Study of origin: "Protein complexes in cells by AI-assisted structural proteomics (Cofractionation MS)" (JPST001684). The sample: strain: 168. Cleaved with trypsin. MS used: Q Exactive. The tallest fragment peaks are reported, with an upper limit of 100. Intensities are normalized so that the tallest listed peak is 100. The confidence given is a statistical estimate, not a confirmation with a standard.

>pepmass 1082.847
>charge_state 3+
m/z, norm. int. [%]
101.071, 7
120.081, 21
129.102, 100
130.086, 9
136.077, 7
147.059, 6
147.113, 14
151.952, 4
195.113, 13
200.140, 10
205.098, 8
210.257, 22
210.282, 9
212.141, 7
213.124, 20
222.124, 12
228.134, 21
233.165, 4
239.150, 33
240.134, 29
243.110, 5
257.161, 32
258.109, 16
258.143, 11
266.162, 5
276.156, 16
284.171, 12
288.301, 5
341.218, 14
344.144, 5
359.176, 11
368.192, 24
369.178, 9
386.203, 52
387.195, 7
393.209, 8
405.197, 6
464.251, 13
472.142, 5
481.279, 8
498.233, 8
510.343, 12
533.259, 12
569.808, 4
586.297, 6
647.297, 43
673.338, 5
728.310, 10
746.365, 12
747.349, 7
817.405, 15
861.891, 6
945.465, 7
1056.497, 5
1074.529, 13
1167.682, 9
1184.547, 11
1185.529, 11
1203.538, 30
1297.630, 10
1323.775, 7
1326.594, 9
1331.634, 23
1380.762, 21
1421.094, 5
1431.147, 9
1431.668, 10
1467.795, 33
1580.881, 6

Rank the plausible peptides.
1. KQEPASEDLDALLDDFQKEEQAVNQEEK [99%]

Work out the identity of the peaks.
m/z 129.102: y1-H2O
m/z 386.203: b3
m/z 647.297: y5
m/z 239.150: b2-H2O
m/z 257.161: b2
m/z 1203.538: y10
m/z 240.134: b2-NH3
m/z 368.192: b3-H2O
m/z 1331.634: y11
m/z 120.081: imm(F)
m/z 276.156: y2
m/z 258.109: internal-QE
m/z 817.405: y7
m/z 147.113: y1
m/z 746.365: y6
m/z 533.259: y4
m/z 1185.529: y10-H2O
m/z 258.143: y2-H2O
m/z 1184.547: b11
m/z 1297.630: b12
m/z 130.086: y1-NH3
m/z 369.178: b3-NH3
m/z 1431.147: y25²⁺
m/z 387.195: y3-H2O
m/z 101.071: imm(Q)
m/z 945.465: y8
m/z 405.197: y3
m/z 1056.497: y9-H2O
m/z 243.110: internal-NQ
m/z 344.144: internal-DLD

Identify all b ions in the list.
b2, b3, b11 and b12.

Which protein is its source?
Adapter protein MecA 1 (mecA, P37958), residues 96 to 123.

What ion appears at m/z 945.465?
What appears at m/z 945.465 is y8, namely the last 8 residues (QAVNQEEK), charge 1+.

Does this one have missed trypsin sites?
2 missed, following K1 and K18.